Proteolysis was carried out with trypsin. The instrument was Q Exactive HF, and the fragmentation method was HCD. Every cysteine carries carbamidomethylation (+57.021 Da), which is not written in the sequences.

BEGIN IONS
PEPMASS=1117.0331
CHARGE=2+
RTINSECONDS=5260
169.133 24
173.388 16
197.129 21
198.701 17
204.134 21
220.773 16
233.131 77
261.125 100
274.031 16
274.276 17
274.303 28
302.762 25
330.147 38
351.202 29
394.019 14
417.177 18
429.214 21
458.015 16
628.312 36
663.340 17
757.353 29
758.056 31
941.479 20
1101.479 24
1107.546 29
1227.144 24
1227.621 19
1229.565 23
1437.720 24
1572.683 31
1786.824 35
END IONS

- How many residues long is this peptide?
  Length: 19 residues.

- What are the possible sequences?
  M(ox)LSVTIDDLQCAIENYFGK (firm)

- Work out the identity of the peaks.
  - b2-CH4SO, 197.129
- y2, 204.134
- a2, 233.131
- b2, 261.125
- b3-H2O, 330.147
- y3, 351.202
- b4-H2O, 429.214
- y5, 628.312
- y6, 757.353
- y8, 941.479
- y10, 1229.565
- y13, 1572.683
- y15, 1786.824

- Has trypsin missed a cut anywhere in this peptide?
  None.

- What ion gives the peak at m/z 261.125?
  You are looking at b2 at m/z 261.125, which corresponds to the first 2 residues (ML), charge 1+.

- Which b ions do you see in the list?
  b2.

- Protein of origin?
  Presequence protease, mitochondrial (CG3107, Q9V9E3), residues 987 to 1005.